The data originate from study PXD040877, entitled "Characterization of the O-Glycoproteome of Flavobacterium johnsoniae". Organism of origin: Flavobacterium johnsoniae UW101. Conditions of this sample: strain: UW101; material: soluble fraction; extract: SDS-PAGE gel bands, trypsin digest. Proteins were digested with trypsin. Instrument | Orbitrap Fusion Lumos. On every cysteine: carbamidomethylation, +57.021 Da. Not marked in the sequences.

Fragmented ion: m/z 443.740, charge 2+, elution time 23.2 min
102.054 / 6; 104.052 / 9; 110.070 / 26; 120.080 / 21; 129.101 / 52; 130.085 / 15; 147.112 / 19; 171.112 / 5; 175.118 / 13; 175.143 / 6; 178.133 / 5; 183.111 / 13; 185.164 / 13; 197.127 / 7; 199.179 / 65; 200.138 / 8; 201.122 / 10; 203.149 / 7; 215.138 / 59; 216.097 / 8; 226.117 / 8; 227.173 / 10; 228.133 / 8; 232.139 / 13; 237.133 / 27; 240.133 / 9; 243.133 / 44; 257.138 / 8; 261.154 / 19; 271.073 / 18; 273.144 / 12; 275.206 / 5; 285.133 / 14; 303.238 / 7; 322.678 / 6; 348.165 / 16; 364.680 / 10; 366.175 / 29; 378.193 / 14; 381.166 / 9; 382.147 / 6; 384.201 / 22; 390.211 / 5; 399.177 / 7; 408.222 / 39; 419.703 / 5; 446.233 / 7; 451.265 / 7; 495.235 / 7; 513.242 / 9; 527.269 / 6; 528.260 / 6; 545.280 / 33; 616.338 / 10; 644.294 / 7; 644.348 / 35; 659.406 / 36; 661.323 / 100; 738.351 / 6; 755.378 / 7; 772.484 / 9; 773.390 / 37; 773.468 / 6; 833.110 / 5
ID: IEVHFNK
Certainty: 99%
Runners-up: none
Mods: none; Molecular formula: C41H63N11O11; Cleavages seen: 6 of 6; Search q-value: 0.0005; Source protein: Sialate O-acetylesterase domain-containing protein (Fjoh_0773, A5FLW6); Residues: 50-56; Observed mass: 885.465 Da; Order taken from the database: none
Ions assigned:
mz,ion
102.054,immonium E
110.070,immonium H
120.080,immonium F
129.101,y1-H2O
130.085,y1-NH3
147.112,y1
215.138,a2
240.133,b4 2+
243.133,b2
261.154,y2
273.144,y4 2+
322.678,y5 2+
348.165,int(EVH-H2O)
366.175,int(EVH)
378.193,y6-H2O 2+
384.201,int(VHF)
390.211,y3-H2O
399.177,int(HFN)
408.222,y3
513.242,int(EVHF)
527.269,y4-H2O
545.280,y4
644.348,y5
755.378,y6-H2O
773.390,y6